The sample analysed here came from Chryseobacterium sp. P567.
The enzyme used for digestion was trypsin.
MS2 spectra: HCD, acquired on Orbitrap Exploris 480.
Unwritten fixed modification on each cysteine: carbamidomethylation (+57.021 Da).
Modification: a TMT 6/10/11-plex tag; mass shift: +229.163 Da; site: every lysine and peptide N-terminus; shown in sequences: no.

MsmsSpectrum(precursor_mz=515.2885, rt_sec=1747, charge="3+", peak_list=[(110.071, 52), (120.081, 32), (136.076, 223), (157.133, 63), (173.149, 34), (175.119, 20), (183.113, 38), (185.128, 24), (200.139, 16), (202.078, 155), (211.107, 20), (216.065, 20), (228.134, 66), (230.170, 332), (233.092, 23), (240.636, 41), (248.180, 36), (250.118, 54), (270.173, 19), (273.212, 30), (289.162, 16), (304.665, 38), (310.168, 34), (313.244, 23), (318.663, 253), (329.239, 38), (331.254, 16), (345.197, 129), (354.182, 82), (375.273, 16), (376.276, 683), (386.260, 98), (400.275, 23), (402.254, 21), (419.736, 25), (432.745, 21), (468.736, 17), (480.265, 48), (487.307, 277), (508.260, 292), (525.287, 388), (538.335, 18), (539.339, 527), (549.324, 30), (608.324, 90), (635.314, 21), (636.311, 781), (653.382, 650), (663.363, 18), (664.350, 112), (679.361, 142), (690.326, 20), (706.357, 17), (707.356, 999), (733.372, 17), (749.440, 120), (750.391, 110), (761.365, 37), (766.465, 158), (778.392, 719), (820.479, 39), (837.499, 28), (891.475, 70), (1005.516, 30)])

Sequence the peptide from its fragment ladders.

The precursor m/z of 515.2885 at charge 3+ translates to a neutral mass of 1542.844 Da.

y series | from C-terminus | start H2O + H+ (19.018):
y1 376.276: +357.258 = K(+229.16)
y2 539.339: +163.063 = Y
y3 653.382: +114.043 = N
y4 766.465: +113.083 = L/I
y5 837.499: +71.034 = A
Mass difference, last y ion to MH+: 706.35 = unidentified residues

b ladder from the N-terminus, baseline proton = 1.007:
b1 345.197: +344.190 = D with the terminal +229.16
b2 508.260: +163.063 = Y
b4 707.356: +199.096 = a gap that could be A + Q
b5 778.392: +71.036 = A
b6 891.475: +113.083 = L/I
b7 1005.516: +114.041 = N
Step from the last b ion to MH+ less water: 520.32 = a gap that could be K(+229.16) + Y

That gives DY[199.096]ALNYK; these steps do not settle the rest. Leu and Ile weigh the same, so both are written L.

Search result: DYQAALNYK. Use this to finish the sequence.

QA accounts for the 199.096 gap (calc. 199.096).
Whole peptide: calculated 1542.845 Da, measured 1542.844.

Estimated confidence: secure, 99%
Matched peaks: 376.28 (y1), 539.34 (y2), 270.17 (y2²⁺), 653.38 (y3), 766.47 (y4), 837.50 (y5), 345.20 (b1), 508.26 (b2), 707.36 (b4), 778.39 (b5), 891.48 (b6), 1005.52 (b7), 749.44 (y4-NH3), 820.48 (y5-NH3), 690.33 (b4-NH3), 761.37 (b5-NH3), 480.27 (a2), 608.32 (a3), 679.36 (a4), 157.13 (internal AL-CO), 185.13 (internal AL), 200.14 (internal LN-CO), 228.13 (internal LN), 136.08 (immonium Y), 230.17 (intact tag)